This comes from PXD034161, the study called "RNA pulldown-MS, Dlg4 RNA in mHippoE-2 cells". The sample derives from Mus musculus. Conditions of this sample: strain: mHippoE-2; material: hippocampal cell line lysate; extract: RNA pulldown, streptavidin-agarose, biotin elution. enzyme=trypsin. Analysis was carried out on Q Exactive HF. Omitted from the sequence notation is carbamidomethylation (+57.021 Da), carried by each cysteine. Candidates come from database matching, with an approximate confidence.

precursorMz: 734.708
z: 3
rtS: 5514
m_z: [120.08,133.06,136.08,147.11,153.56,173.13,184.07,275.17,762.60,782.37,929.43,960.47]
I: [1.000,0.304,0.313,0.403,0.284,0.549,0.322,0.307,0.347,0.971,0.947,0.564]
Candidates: {"FPSQSQATLLSIFSQEYQK": 0.90}
Elemental formula: C100H152N24O32 | Calculated mass: 2201.1004 Da | Bonds covered: 5 of 18 | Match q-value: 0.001 | From protein: CDAN1-interacting nuclease 1 (Cdin1, Q3U4G0) | Location: 32-50 | Organism: Mus musculus
Assignments: 147.11: y1; 275.17: y2; 782.37: y6; 929.43: y7; 960.47: b9; 120.08: imm. F; 136.08: imm. Y